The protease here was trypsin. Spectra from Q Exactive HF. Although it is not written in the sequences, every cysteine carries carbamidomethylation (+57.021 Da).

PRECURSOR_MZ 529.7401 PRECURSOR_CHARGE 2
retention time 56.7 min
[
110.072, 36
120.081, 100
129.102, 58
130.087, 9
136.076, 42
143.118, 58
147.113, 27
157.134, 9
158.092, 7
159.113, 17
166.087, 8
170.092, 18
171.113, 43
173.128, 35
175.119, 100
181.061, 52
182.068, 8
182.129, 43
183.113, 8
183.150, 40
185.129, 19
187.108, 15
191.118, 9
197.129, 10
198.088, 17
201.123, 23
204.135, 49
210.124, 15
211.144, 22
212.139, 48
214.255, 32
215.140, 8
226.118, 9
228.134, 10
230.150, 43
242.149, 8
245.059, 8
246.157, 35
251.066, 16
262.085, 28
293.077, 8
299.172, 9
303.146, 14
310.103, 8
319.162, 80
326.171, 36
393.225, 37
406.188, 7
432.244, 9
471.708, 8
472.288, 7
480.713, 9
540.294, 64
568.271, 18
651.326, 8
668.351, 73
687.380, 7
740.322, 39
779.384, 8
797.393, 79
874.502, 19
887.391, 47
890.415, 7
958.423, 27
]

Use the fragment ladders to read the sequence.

The 2+ precursor at m/z 529.7401 corresponds to a neutral mass of 1057.466 Da.

y series from the C-terminal end, starting value H2O + H+ (19.018):
y1 175.119: +156.101 = R
y2 246.157: +71.038 = A
y3 393.225: +147.068 = F
y4 540.294: +147.069 = F
y5 668.351: +128.057 = Q
y6 797.393: +129.042 = E
End of the y ladder to MH+: 261.08 = a gap that could be C(+57.02) + T, or M(+15.99) + N

Together the steps give {261.08}EQFFAR, with each open stretch written as its mass.

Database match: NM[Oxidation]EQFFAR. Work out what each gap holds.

261.08 Da is NM[Oxidation], whose residues add up to 261.078.
Peptide mass: 1057.465 Da (calculated).

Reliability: 0.99
What each peak is: 175.119 = y1; 246.157 = y2; 393.225 = y3; 540.294 = y4; 668.351 = y5; 797.393 = y6; 262.085 = b2; 158.092 = y1-NH3; 651.326 = y5-NH3; 779.384 = y6-H2O; 198.088 = b2-CH4SO; 245.059 = b2-NH3; 120.081 = imm(F)